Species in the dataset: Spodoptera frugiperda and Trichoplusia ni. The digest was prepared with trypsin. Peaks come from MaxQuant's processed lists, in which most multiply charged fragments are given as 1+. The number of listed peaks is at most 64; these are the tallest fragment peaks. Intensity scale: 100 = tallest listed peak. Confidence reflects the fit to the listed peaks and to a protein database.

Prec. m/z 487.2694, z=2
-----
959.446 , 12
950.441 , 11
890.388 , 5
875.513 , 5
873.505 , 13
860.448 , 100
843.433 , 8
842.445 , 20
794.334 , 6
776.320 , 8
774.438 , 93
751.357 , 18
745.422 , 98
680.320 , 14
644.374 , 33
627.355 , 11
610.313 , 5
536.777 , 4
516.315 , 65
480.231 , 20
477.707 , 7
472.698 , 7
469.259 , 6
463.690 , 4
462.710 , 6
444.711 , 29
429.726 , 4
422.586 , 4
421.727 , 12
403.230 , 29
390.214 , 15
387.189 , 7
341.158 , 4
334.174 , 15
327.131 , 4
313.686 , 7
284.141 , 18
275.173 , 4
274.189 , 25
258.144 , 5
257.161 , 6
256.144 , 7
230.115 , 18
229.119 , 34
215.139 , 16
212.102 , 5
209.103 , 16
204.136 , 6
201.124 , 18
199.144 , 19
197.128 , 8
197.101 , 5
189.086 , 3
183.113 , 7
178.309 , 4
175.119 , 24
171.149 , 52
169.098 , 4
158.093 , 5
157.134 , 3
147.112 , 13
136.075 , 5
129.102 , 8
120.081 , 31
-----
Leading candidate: LDTQIEVR
Confidence: almost certain, 99%
Monoisotopic mass: 972.5240 Da
Precursor error: +0.2 ppm
Matched intensity: 46%
Bonds covered: 7 of 7
Species: Trichoplusia ni
Neutral mass: 972.524 Da
Residues the ladder does not order: none
Annotation:
158.093 → y(1)-NH3
175.119 → y(1)
201.124 → a(2)
212.102 → int(TQ-H2O)
229.119 → b(2)
230.115 → int(TQ)
257.161 → y(2)-NH3
274.189 → y(2)
313.686 → y(5)-H2O^2
403.230 → y(3)
421.727 → y(7)-H2O^2
516.315 → y(4)
644.374 → y(5)
745.422 → y(6)
842.445 → y(7)-H2O
860.448 → y(7)